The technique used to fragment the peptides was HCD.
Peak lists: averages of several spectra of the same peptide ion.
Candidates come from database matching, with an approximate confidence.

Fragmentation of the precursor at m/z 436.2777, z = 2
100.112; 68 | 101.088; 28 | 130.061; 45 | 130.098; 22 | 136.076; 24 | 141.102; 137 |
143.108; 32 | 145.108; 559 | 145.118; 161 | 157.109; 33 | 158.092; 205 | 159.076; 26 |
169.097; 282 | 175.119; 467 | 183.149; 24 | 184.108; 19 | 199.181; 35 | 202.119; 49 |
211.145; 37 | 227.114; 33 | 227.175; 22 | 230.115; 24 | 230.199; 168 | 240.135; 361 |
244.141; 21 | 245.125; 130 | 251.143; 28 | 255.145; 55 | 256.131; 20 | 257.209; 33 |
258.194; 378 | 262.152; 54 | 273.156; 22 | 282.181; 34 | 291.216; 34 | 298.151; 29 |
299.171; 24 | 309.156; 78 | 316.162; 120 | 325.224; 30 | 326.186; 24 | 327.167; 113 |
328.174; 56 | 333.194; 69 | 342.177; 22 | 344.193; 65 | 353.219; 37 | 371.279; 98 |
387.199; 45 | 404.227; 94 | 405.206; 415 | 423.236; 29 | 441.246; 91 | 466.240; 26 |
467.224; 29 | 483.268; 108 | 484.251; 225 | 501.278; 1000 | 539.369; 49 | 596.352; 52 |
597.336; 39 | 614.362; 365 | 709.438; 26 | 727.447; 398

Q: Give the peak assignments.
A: {"y(5)": 501.278, "tag ion": 145.108, "y(1)": 175.119, "b(1)": 258.194, "y(6)": 614.362, "internal PAA": 240.135, "internal PA": 169.097, "y(5)-17": 484.251, "y(1)-17": 158.092, "a(1)": 230.199, "internal PA-28": 141.102, "y(2)-17": 245.125, "y(3)-17": 316.162, "internal PAAS": 327.167, "y(5)-18": 483.268, "b(2)": 371.279, "y(4)": 404.227, "y(3)": 333.194, "internal PAAS iso1": 328.174, "y(2)": 262.152, "y(6)-18": 596.352, "b(4)": 539.369, "y(4)-17": 387.199, "y(6)-17": 597.336, "internal IPAA": 353.219, "internal IP": 211.145, "internal IPA": 282.181, "y(1)-18": 157.109, "y(5)^2": 251.143, "internal AS": 159.076, "internal IP-28": 183.149, "internal AAS": 230.115, "y(6)-17^2": 299.171, "y(2)-18": 244.141}

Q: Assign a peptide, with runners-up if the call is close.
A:
* [+144.1021]-IIPAASR [high, 99%]